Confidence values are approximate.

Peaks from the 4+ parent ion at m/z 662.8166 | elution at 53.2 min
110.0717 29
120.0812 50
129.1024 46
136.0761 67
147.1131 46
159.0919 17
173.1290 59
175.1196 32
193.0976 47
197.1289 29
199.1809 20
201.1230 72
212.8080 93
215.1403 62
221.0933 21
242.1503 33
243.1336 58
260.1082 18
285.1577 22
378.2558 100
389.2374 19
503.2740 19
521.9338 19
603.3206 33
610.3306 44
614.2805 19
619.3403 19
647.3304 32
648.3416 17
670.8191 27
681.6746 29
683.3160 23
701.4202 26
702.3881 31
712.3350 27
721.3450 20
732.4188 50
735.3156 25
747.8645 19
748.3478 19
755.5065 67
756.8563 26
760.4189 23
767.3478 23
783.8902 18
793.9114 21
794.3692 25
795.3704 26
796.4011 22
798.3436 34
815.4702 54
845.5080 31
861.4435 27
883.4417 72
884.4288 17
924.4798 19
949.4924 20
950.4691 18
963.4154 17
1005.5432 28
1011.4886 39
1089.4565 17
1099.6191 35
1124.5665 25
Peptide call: KPERDEWDNGLTAM(ox)QC(cam)ALQLEK
Reliability: 90%
Elemental formula: C111H178N32O39S2
Theoretical neutral mass: 2647.2370 Da
Error: +0.1 ppm
Matched intensity: 16%
Backbone bonds with an ion: 8 of 21
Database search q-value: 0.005
Species: Danio rerio
Order not fixed by the main ion series: K1-G10, M14-Q15, A17-Q19, L20-E21
Fragment ions:
129.1024 → y1-H2O
147.1131 → y1
159.0919 → imm. W
389.2374 → y3
614.2805 → b10²⁺
670.8191 → b11²⁺
701.4202 → y6
712.3350 → b12-H2O²⁺
721.3450 → b12²⁺
747.8645 → b13-H2O²⁺
748.3478 → b13-NH3²⁺
756.8563 → b13²⁺
861.4435 → y7

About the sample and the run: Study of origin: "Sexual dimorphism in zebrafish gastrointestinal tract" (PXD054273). In terms of species, the sample is from Danio rerio. Sample details: material: gastrointestinal tract. Proteolysis was carried out with trypsin. MS instrument: Q Exactive HF | fragmentation: HCD.